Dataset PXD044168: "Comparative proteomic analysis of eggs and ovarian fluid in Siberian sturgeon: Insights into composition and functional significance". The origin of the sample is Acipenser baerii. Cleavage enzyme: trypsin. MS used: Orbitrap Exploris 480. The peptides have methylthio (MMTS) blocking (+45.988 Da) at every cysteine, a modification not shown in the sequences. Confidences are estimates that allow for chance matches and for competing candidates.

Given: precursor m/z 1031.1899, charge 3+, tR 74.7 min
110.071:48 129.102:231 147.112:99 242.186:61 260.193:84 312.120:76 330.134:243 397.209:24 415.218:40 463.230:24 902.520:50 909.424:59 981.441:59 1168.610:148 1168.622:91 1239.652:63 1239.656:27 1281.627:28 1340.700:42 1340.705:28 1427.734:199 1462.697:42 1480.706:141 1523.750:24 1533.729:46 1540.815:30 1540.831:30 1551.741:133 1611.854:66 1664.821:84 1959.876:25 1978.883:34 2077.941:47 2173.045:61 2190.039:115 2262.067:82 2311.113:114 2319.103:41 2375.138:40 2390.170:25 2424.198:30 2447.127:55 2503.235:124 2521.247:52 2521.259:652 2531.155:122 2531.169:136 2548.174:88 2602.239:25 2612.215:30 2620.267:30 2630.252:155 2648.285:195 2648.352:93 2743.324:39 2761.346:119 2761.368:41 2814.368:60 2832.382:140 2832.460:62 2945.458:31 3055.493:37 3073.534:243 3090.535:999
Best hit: EEALKPLHDFANDAISTAHEEETVLALK, probability 99%
Mods: none
Formula: C136H215N35O47
Mass error: -1.0 ppm
Bonds covered: 15 of 27
From protein: Vitellogenin (EOD39_13742, A0A662YPA3)
Neutral mass: 3090.548 Da
Ions assigned: y1 at 147.112, y2 at 260.193, y8 at 902.520, y10 at 1168.622, y11 at 1239.656, y12 at 1340.705, y13 at 1427.734, y14 at 1540.815, y15 at 1611.854, y21 at 2311.113, y22 at 2424.198, y23 at 2521.259, b3 at 330.134, b13 at 1480.706, b14 at 1551.741, b15 at 1664.821, b20 at 2190.039, b21 at 2319.103, b25 at 2761.346, b26 at 2832.382, b27 at 2945.458, y1-H2O at 129.102, y2-H2O at 242.186, y23-H2O at 2503.235, b3-H2O at 312.120, b13-H2O at 1462.697, b14-H2O at 1533.729, b20-NH3 at 2173.045, b23-H2O at 2531.169, b24-H2O at 2630.252, b25-H2O at 2743.324, b26-H2O at 2814.368, a14 at 1523.750, internal PLHD at 463.230, H immonium at 110.071